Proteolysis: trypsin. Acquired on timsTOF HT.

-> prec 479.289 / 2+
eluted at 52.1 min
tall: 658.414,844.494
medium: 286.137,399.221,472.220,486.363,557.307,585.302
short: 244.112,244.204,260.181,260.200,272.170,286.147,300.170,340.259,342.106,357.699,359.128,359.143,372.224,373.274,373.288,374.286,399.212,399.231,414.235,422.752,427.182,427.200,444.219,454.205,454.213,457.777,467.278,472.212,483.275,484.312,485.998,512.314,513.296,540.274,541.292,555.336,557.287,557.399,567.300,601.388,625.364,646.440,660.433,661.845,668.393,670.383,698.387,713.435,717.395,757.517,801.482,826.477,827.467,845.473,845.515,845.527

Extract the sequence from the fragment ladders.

The precursor ion at m/z 479.289 carries charge 2+, so its neutral mass is 956.563 Da.

The y series goes from the C-terminus, and its starting value is water plus a proton (19.018):
y2 260.200: +241.182 = possibly K + L/I
y3 373.274: +113.074 = L/I
y4 486.363: +113.089 = L/I
y5 601.388: +115.025 = D
y6 658.414: +57.026 = G
y7 844.494: +186.080 = W
How far from the last y ion to MH+? 113.08 = L/I

b ions: N-terminus first, starting mass one proton (1.007):
b2 300.170: +299.163 = possibly L/I + W
b4 472.220: +172.050 = possibly D + G
b5 585.302: +113.082 = L/I
b6 698.387: +113.085 = L/I
MH+ - H2O - last b ion: 241.17 = possibly K + L/I

What the steps support is LWGDLL(241.182 Da); they leave the rest open. Mass does not tell L from I, so L stands for either.

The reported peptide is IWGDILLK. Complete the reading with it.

- LK: calculated 241.179, observed 241.182
Whole peptide: calculated 956.570 Da, measured 956.563.

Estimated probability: 0.99
Identified fragments:
260.200 y2
286.137 internal-GDI
300.170 b2
340.259 internal-ILL
373.274 y3
399.221 internal-GDIL
414.235 y7-NH3²⁺
422.752 y7²⁺
454.205 b4-H2O
472.220 b4
486.363 y4
557.307 a5
567.300 b5-H2O
585.302 b5
601.388 y5
658.414 y6
698.387 b6
826.477 y7-H2O
827.467 y7-NH3
844.494 y7